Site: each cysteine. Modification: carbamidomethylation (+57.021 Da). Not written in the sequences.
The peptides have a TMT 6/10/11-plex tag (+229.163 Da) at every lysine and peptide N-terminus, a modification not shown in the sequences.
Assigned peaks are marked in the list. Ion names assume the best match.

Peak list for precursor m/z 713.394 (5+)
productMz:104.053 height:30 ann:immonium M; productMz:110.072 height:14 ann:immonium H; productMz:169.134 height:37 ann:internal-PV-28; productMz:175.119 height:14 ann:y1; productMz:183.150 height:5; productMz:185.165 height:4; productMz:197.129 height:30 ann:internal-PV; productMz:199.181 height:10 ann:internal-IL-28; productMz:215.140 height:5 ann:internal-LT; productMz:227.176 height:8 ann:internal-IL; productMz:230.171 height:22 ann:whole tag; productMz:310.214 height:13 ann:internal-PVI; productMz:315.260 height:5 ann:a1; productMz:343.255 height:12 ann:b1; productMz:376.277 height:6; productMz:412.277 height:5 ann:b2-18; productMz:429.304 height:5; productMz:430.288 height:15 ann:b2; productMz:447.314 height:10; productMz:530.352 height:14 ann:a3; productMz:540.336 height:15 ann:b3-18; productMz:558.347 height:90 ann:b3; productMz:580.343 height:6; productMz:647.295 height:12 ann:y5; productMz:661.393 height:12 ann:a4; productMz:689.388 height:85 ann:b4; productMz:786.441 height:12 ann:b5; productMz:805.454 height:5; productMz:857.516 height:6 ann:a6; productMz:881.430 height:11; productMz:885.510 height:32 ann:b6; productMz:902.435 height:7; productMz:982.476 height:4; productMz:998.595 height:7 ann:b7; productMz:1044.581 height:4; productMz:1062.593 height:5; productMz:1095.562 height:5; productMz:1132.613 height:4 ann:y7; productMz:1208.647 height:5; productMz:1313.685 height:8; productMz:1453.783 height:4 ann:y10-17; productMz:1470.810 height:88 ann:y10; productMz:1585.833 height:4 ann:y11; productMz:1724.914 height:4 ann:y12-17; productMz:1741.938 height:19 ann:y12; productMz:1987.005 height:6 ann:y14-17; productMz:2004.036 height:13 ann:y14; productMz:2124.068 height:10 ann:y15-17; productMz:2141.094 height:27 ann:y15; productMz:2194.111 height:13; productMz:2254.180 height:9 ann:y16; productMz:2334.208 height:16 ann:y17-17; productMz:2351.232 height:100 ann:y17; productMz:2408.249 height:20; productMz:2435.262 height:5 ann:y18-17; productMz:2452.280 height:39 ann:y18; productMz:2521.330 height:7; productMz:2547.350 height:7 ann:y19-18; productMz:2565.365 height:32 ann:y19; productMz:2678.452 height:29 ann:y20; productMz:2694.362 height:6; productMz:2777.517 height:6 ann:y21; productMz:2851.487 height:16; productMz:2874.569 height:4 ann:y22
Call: ISQMPVILTPLHFDRDPLQKQPSCQR
Est. probability: 0.99
Also possible: nothing close
PTMs: only the fixed ones | Explained intensity: 86% | Cleavages seen: 18 of 25 | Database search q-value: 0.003 | Source protein: GMP synthase [glutamine-hydrolyzing] (GMPS, P49915) | Position in protein: 608-633 | Species: Homo sapiens | Precursor neutral mass: 3561.934 Da

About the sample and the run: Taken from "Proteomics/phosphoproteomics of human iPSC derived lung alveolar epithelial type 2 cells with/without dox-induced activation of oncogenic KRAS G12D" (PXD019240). The analysed material came from Homo sapiens. Sample conditions: strain: iPSC line with NKX2-1 GFP and SFTPC tdTomato reporters; material: iPSC-derived alveolar epithelial type 2 cells; genotype: doxycycline-inducible KRAS G12D in AAVS1; extract: whole proteome; tmt mix: doxycycline vs vehicle. For digestion, trypsin was used. Mass spectrometer used: Q Exactive HF-X. Fragment peaks have been charge-reduced to 1+ wherever their charge could be determined.